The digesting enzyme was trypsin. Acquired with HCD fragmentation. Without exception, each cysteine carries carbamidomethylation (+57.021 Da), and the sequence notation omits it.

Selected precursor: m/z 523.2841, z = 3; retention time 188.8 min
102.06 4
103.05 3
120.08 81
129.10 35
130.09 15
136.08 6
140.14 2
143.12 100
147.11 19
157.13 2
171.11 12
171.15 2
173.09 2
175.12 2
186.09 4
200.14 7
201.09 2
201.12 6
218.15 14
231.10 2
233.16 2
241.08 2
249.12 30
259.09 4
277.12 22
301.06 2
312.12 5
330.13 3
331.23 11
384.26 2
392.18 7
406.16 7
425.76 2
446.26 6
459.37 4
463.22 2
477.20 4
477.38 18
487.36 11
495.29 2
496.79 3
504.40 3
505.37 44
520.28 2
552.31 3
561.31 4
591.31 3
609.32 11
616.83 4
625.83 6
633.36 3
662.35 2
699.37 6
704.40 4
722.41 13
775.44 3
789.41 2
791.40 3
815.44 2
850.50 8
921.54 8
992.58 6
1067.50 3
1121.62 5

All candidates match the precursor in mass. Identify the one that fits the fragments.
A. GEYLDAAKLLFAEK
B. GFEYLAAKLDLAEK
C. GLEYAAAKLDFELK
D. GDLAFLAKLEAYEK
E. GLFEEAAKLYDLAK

Answer: E

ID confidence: 99%
Fragment ions: E immonium = 102.06 | F immonium = 120.08 | y1-H2O = 129.10 | y1-NH3 = 130.09 | Y immonium = 136.08 | a2 = 143.12 | y1 = 147.11 | b2 = 171.11 | int(EA-CO) = 173.09 | y2-H2O = 200.14 | int(EA) = 201.09 | y2-NH3 = 201.12 | y2 = 218.15 | int(EE-CO) = 231.10 | int(EE-H2O) = 241.08 | int(FE-CO) = 249.12 | int(EE) = 259.09 | int(FE) = 277.12 | int(EEA-H2O) = 312.12 | int(EEA) = 330.13 | y3 = 331.23 | int(AAKL) = 384.26 | int(LYD) = 392.18 | int(FEE) = 406.16 | y7^2 = 425.76 | y4 = 446.26 | int(YDLA) = 463.22 | int(FEEA) = 477.20 | y9^2 = 496.79 | y10-H2O^2 = 552.31 | y10^2 = 561.31 | y5-H2O = 591.31 | y5 = 609.32 | y11-H2O^2 = 616.83 | y11^2 = 625.83 | y12^2 = 699.37 | y6-H2O = 704.40 | y6 = 722.41 | y7 = 850.50 | y8 = 921.54 | y9 = 992.58 | y10 = 1121.62